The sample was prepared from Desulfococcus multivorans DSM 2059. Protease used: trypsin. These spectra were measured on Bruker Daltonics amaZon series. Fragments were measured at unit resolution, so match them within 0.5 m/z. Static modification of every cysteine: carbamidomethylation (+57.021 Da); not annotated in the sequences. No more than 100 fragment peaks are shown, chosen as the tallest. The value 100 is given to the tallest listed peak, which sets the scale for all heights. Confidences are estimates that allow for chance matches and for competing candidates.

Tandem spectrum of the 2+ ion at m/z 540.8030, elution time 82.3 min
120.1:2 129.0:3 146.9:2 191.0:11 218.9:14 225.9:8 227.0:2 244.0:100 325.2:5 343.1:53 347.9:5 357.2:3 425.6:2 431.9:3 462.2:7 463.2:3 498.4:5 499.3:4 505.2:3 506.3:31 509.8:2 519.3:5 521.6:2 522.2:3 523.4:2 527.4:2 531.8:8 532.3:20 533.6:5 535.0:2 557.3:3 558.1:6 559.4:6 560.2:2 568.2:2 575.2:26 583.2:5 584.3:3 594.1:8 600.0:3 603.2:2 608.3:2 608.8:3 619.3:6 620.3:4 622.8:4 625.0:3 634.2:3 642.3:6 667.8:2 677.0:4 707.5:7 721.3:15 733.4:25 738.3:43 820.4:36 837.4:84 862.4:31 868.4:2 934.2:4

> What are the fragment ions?
y2 = 244.0, y3 = 343.1, y4 = 506.3, y5 = 619.3, y6 = 733.4, y7 = 862.4, y8++ = 505.2, b2 = 218.9, b4 = 462.2, b5 = 575.2, b6 = 738.3, b7 = 837.4, y3-H2O = 325.2, b5-H2O = 557.3, b5-NH3 = 558.1, b6-NH3 = 721.3, b7-NH3 = 820.4, a2 = 191.0, precursor-H2O++ = 531.8, F immonium = 120.1

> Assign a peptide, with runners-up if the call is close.
AFENIYVPK [almost certain]

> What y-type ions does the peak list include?
y2, y3, y4, y5, y6, y7 and y8.